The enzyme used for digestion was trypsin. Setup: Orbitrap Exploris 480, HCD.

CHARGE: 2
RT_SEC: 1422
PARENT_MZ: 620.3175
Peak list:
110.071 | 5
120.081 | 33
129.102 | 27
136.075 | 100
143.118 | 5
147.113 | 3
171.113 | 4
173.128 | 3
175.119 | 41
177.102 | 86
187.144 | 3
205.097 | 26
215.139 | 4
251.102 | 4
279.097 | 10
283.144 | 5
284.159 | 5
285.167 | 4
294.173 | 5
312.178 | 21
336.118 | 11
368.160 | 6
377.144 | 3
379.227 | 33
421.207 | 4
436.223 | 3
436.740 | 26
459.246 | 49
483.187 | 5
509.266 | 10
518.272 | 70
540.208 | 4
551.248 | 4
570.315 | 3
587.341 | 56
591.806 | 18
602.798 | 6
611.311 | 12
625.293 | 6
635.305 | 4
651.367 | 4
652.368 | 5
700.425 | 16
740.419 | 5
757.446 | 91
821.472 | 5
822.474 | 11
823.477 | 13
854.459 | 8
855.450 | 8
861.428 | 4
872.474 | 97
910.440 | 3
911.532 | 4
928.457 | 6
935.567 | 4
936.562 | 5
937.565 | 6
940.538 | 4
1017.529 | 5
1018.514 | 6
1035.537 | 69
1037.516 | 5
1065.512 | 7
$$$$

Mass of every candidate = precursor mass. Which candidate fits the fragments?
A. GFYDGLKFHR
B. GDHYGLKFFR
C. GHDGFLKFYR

GFYDGLKFHR (A). Matched b and y ions: 18 for A, 3 for B and 3 for C.

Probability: 99%
Peaks accounted for: 110.07 immonium H, 120.08 immonium F, 136.08 immonium Y, 143.12 internal GL-CO, 171.11 internal GL, 175.12 y1, 177.10 a2, 205.10 b2, 251.10 internal YD-CO, 279.10 internal YD, 312.18 y2, 336.12 internal YDG, 368.16 b3, 379.23 y6 2+, 436.74 y7 2+, 459.25 y3, 483.19 b4, 509.27 y8-H2O 2+, 518.27 y8 2+, 540.21 b5, 570.32 y4-NH3, 587.34 y4, 591.81 y9 2+, 611.31 parent-H2O 2+, 700.43 y5, 740.42 y6-NH3, 757.45 y6, 854.46 y7-H2O, 855.45 y7-NH3, 872.47 y7, 910.44 b8-H2O, 928.46 b8, 1017.53 y8-H2O, 1018.51 y8-NH3, 1035.54 y8, 1037.52 a9, 1065.51 b9